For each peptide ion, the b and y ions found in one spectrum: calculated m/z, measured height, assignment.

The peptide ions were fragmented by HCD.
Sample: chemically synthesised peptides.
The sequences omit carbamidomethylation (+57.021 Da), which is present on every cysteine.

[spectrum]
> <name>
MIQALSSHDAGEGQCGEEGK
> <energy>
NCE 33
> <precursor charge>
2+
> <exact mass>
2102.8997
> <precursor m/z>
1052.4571
(444.228, 1000) b4
(373.190, 917) b3
(864.352, 667) y8
(1121.453, 528) y11
(679.272, 500) y6
(1050.416, 472) y10
(204.134, 444) y2
(983.461, 444) b9
(1236.480, 444) y12
(519.241, 389) y5
(1547.603, 361) y15
(1460.571, 333) y14
(333.177, 306) y3
(1373.539, 306) y13
(1054.499, 278) b10
(866.366, 250) y17^2
(930.395, 250) y18^2
(557.312, 222) b5
(245.132, 194) b2
(830.847, 194) y16^2
(1240.563, 194) b12
(774.305, 167) y15^2
(1425.643, 167) b14
(868.435, 139) b8
(986.937, 139) y19^2
(993.394, 139) y9
(1111.520, 111) b11
(462.219, 83) y4
(644.344, 83) b6
(687.273, 83) y13^2
(1660.687, 83) y16
(730.789, 56) y14^2
(1731.724, 56) y17
(147.113, 28) y1
(807.330, 28) y7
(1297.584, 28) b13
(1771.737, 28) b17

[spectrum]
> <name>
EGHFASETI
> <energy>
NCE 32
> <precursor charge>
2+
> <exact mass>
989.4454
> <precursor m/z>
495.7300
(132.102, 1000) y1
(233.150, 630) y2
(324.130, 540) b3
(542.236, 510) b5
(758.310, 430) b7
(471.199, 370) b4
(629.268, 280) b6
(859.358, 230) b8
(431.209, 30) y8^2
(430.183, 20) b8^2

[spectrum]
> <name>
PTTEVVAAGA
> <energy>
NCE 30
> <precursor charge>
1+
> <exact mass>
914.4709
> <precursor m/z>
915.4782
(429.198, 1000) b4
(528.266, 860) b5
(627.335, 400) b6
(698.372, 260) b7
(300.155, 120) b3
(769.409, 110) b8
(199.108, 80) b2

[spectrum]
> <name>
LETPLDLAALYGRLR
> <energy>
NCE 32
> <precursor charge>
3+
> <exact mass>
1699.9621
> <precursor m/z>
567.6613
(679.401, 1000) y12^2
(729.925, 830) y13^2
(243.134, 390) b2
(574.333, 250) y10^2
(794.446, 220) y14^2
(630.875, 210) y11^2
(516.819, 190) y9^2
(175.119, 70) y1
(344.182, 60) b3
(460.277, 60) y8^2
(424.759, 10) y7^2
(848.510, 10) y7

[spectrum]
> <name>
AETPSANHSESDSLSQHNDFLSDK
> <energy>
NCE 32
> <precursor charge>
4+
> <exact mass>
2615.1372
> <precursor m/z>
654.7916
(201.087, 1000) b2
(772.344, 780) y21^3
(739.993, 300) y20^3
(806.026, 290) y22^3
(349.172, 260) y3
(975.453, 260) y8
(838.394, 250) y7
(302.135, 220) b3
(488.230, 210) y8^2
(695.833, 210) y12^2
(147.113, 190) y1
(904.900, 190) y16^2
(595.775, 170) y10^2
(262.140, 160) y2
(796.863, 150) y14^2
(609.324, 130) y5
(1190.544, 120) y10
(710.982, 90) y19^3
(724.351, 90) y6
(973.430, 90) y17^2
(462.256, 80) y4
(687.303, 80) y18^3
(861.384, 80) y15^2
(649.289, 50) y17^3
(1109.486, 50) y20^2
(753.347, 40) y13^2
(1030.451, 40) y18^2
(1103.512, 40) y9
(652.318, 30) y11^2
(785.676, 30) b22^3
(1065.970, 30) y19^2
(603.603, 20) y16^3
(613.750, 20) b12^2
(669.947, 20) b19^3
(821.353, 20) b16^2
(895.390, 20) b9
(1208.536, 20) y22^2
(1303.628, 20) y11
(1390.660, 20) y12

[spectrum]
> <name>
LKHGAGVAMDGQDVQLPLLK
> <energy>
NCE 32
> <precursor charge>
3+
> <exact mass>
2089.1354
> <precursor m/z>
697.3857
(470.334, 1000) y4
(711.476, 508) y6
(925.572, 492) y8
(147.113, 428) y1
(583.418, 349) y5
(640.806, 349) b13^2
(810.545, 349) y7
(260.197, 286) y2
(490.753, 270) b10^2
(734.431, 270) b8
(865.471, 206) b9
(663.394, 190) b7
(242.186, 175) b2
(690.340, 175) b14^2
(583.293, 143) b12^2
(367.719, 95) b8^2
(980.498, 95) b10
(519.263, 79) b11^2
(714.382, 79) y13^2
(754.370, 79) b15^2
(810.912, 79) b16^2
(859.438, 79) b17^2
(1037.520, 79) b11
(1110.652, 79) y10
(1225.679, 79) y11
(332.200, 63) b7^2

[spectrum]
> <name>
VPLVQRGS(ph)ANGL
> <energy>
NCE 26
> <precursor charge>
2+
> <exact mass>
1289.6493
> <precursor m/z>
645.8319
(596.298, 1000) y11^2
(981.451, 300) y9
(1094.535, 280) y10
(197.128, 270) b2
(310.213, 240) b3
(551.774, 190) b10^2
(580.285, 170) b11^2
(882.383, 140) y8
(409.281, 120) b4
(693.441, 110) b6
(1191.588, 100) y11
(189.123, 70) y2
(754.324, 70) y7
(303.166, 50) y3
(537.340, 40) b5
(988.498, 40) b9
(1102.541, 40) b10

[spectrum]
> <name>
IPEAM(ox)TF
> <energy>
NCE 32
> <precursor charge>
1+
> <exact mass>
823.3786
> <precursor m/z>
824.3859
(411.224, 1000) b4
(711.302, 870) y6
(340.187, 650) b3
(558.259, 620) b5
(211.144, 590) b2
(267.134, 330) y2
(414.169, 260) y3
(659.307, 250) b6
(166.086, 120) y1

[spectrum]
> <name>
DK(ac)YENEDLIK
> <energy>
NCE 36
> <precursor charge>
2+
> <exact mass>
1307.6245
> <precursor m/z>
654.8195
(286.140, 1000) b2
(1023.499, 710) y8
(860.436, 500) y7
(147.113, 460) y1
(731.393, 320) y6
(260.197, 270) y2
(373.281, 260) y3
(488.308, 220) y4
(449.203, 210) b3
(617.350, 140) y5
(578.246, 30) b4

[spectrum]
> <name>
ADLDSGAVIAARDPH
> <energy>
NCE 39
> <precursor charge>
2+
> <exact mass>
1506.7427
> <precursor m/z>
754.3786
(253.130, 1000) y2
(156.077, 820) y1
(779.416, 490) y7
(666.332, 450) y6
(878.484, 290) y8
(187.071, 260) b2
(1006.543, 210) y10
(1093.575, 210) y11
(595.295, 170) y5
(1255.628, 160) b13
(1208.602, 130) y12
(949.521, 120) y9
(300.155, 100) b3
(630.273, 100) b7
(415.182, 90) b4
(559.236, 90) b6
(524.258, 80) y4
(368.156, 50) y3
(729.341, 30) b8
(1140.601, 30) b12
(502.214, 20) b5

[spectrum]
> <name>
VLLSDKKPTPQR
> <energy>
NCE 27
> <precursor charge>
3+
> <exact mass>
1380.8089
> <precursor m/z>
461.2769
(585.336, 1000) y10^2
(641.878, 290) y11^2
(598.331, 280) y5
(528.793, 270) y9^2
(213.160, 220) b2
(427.764, 100) y7^2
(400.230, 60) y3
(726.426, 50) y6
(485.277, 40) y8^2
(299.669, 30) y5^2
(326.244, 20) b3
(363.716, 20) y6^2
(175.119, 10) y1
(501.278, 10) y4

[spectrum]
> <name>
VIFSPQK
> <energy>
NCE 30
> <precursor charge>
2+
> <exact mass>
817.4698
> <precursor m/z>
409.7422
(372.224, 1000) y3
(606.325, 900) y5
(459.256, 300) y4
(213.160, 220) b2
(719.409, 200) y6
(147.113, 100) y1
(275.171, 60) y2
(360.228, 10) b3

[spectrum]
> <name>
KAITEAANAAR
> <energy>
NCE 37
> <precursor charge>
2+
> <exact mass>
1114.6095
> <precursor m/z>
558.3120
(803.401, 1000) y8
(916.485, 660) y9
(987.522, 620) y10
(573.310, 420) y6
(702.353, 380) y7
(175.119, 150) y1
(200.139, 140) b2
(502.273, 130) y5
(313.223, 120) b3
(431.236, 40) y4
(246.156, 30) y2
(317.193, 30) y3
(414.271, 20) b4
(543.314, 20) b5